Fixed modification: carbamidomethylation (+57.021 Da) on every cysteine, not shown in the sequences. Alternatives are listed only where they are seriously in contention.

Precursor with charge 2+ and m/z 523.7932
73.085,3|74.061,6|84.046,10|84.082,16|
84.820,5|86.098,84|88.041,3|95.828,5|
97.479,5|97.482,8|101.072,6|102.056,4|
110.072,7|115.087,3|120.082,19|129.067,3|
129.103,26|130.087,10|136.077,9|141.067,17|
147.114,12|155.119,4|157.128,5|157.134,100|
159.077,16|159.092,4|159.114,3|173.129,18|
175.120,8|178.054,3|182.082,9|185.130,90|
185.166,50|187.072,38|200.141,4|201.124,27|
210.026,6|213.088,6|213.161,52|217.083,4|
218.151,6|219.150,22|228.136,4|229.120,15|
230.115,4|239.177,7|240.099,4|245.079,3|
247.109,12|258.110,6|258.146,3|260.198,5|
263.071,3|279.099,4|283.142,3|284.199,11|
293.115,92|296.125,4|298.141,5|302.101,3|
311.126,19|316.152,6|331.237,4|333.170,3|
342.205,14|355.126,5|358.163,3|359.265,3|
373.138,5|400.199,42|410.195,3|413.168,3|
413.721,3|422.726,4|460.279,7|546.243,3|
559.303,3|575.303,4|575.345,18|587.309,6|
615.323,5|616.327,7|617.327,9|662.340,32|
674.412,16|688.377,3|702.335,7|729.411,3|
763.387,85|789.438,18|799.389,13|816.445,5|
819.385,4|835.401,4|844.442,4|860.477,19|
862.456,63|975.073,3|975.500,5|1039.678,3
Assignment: ALVTSDELAK
Posterior probability: 0.99
Modified residues: none
Molecular formula: C45H79N11O17
Intensity explained: 45%
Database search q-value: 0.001
Measured neutral mass: 1045.572 Da
Fragment assignments: 74.061 = immonium T; 84.046 = immonium E-18; 84.082 = immonium K-17; 86.098 = immonium L/I; 88.041 = immonium D; 102.056 = immonium E; 129.103 = y1-18; 130.087 = y1-17; 147.114 = y1; 157.134 = a2; 185.130 = b2; 200.141 = y2-18; 201.124 = y2-17; 218.151 = y2; 284.199 = b3; 331.237 = y3; 358.163 = internal DEL; 422.726 = y8-18^2; 460.279 = y4; 575.303 = y5; 587.309 = b6; 662.340 = y6; 763.387 = y7; 844.442 = y8-18; 862.456 = y8

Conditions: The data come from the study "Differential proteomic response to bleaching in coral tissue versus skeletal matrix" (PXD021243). Sample details: organism: Montipora capitata; material: skeletal matrix; treatment: non-bleached. Protease: trypsin. Run on Q Exactive, fragmented with HCD.